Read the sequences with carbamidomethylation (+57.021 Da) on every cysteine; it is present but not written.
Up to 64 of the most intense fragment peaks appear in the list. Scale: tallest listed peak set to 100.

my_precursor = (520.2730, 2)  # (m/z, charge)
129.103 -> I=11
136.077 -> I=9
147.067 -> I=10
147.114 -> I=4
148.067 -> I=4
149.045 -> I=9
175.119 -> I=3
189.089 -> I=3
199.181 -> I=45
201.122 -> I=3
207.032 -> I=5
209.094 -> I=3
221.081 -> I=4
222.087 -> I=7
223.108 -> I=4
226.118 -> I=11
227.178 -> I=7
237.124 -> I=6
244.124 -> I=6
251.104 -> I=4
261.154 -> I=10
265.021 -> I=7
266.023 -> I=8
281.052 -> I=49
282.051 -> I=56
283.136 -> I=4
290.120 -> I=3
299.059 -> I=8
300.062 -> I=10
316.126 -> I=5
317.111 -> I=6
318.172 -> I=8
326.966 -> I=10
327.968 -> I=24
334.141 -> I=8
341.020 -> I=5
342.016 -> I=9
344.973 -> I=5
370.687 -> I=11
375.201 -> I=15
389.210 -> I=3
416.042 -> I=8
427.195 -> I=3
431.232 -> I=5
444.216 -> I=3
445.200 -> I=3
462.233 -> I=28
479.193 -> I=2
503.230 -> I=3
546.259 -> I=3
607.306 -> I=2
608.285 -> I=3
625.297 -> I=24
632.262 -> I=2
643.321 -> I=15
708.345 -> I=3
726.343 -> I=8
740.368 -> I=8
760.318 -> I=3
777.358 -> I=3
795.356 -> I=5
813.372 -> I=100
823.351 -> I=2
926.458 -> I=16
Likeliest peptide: IISTYSGGNK
Conf.: 99%
Modifications: none
Formula: C45H74N12O16
Calculated monoisotopic mass: 1038.5346 Da
Bond coverage: 9 of 9
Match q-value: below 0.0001
Precursor neutral mass: 1038.531 Da
Order not fixed by the main ion series: none
Matched peaks:
129.103: y1-H2O
136.077: immonium Y
147.114: y1
189.089: internal ST
199.181: a2
201.122: internal IS
223.108: y5-NH3(2+)
227.178: b2
251.104: internal YS
261.154: y2
316.126: internal SGGN
318.172: y3
375.201: y4
444.216: y5-H2O
445.200: y5-NH3
462.233: y5
625.297: y6
708.345: y7-H2O
726.343: y7
795.356: y8-H2O
813.372: y8
926.458: y9

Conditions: Taxon: Oryctolagus cuniculus cuniculus. The sample: strain: paternal line R; material: spermatozoa. Protease for the digest: trypsin. Spectra were acquired on TripleTOF 5600.